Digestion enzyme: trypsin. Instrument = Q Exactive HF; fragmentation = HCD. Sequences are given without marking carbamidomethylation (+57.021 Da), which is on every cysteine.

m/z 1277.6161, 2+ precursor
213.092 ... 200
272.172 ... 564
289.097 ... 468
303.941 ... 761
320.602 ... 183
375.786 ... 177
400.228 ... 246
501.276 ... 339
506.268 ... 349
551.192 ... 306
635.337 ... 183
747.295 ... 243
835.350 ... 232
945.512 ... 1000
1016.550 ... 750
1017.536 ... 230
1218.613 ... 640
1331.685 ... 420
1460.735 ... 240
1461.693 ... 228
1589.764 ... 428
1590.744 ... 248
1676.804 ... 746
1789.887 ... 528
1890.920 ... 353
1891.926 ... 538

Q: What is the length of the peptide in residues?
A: A total of 22 residues.

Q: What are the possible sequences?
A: CQFDLTLSEELSDAPSFITQPR, probability 0.90

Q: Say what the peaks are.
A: 272.172 y2, 289.097 b2, 400.228 y3, 501.276 y4, 551.192 b4, 945.512 y8, 1016.550 y9, 1218.613 y11, 1331.685 y12, 1460.735 y13, 1589.764 y14, 1676.804 y15, 1789.887 y16, 1890.920 y17, 1891.926 y17 isotope

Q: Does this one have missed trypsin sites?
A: None.

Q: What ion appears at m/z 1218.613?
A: The peak at m/z 1218.613 comes from y11, that is, the last 11 residues (SDAPSFITQPR), charge 1+.